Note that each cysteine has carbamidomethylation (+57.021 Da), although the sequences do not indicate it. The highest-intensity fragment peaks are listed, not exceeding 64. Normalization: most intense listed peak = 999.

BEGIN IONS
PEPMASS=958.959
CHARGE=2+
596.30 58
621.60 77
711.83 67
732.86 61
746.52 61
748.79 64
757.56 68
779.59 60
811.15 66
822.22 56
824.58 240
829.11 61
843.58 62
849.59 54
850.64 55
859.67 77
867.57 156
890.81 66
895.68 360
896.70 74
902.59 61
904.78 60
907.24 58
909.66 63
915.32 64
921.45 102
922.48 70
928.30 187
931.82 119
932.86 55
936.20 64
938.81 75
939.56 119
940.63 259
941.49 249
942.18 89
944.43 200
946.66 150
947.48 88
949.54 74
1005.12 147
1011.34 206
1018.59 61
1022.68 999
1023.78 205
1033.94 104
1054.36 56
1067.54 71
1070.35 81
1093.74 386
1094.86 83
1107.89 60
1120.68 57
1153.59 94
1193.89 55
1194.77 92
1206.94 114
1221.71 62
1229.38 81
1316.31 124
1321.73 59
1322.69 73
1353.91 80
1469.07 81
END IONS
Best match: DYGIFDLAPFDVIEM[Oxidation]R [highly likely, 90%]
Modifications: oxidation on M15 | Formula: C88H129N19O27S | Calculated monoisotopic mass: 1915.9026 Da | Share of listed intensity explained: 39% | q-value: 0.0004
Peak identities: 596.30 b5+, 824.58 b7+, 867.57 a8+, 895.68 b8+, 896.70 b8+ isotope, 1022.68 y8+, 1023.78 y8+ isotope, 1093.74 y9+, 1094.86 y9+ isotope, 1206.94 y10+, 1321.73 y11+, 1353.91 b12+, 1469.07 y12+

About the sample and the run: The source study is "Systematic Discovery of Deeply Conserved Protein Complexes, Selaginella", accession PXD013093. The specimen is from Selaginella moellendorffii. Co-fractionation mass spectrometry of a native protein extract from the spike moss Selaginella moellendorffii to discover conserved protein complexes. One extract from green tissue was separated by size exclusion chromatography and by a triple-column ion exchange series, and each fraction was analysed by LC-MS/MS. The sample: run type: fraction series; material: green tissue; extract: native protein extract, size exclusion chromatography; fraction: SEC fraction 30. The digestion used trypsin. Note that the instrument was Orbitrap Fusion Lumos. MS2 resolution: low (0.5 m/z tolerance).